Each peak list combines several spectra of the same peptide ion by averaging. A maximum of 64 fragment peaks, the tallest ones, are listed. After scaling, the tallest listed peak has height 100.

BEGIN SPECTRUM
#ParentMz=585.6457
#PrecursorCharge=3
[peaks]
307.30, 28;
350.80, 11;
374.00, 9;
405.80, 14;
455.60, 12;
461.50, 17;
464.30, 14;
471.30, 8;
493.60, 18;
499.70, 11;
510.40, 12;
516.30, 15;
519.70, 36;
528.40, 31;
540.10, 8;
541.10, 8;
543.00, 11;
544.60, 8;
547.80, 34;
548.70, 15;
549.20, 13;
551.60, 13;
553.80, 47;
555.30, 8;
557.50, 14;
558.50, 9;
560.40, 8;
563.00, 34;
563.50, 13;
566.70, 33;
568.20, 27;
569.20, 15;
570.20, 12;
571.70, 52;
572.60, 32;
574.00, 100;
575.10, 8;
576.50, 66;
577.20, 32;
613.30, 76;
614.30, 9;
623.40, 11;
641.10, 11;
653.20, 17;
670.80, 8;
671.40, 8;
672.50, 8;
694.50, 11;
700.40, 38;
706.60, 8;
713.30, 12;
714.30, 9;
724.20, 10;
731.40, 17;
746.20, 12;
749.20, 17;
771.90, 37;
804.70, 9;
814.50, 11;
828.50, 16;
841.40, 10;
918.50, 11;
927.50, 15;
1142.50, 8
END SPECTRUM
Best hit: TYLHWLLQSPGQSPK (almost certain)
Chemical formula: C82H123N21O22 | Matched intensity: 28% | Backbone bonds with an ion: 6 of 14 | Order not shown by the fragments: T1-Y2, L3-L6, G11-K15
Peak identities:
613.30,y_6
571.70,b_9^2+
700.40,y_7
563.00,b_9-H2O^2+
307.30,y_6^2+
828.50,y_8
516.30,y_5
927.50,b_7
464.30,b_7^2+
746.20,y_13^2+
350.80,y_7^2+
814.50,b_6
614.30,y_6 isotope
1142.50,b_9
471.30,y_9^2+

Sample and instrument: The sample originates from Rattus norvegicus. Fragmentation was carried out by CID. Fragment m/z values are accurate only to about 0.5.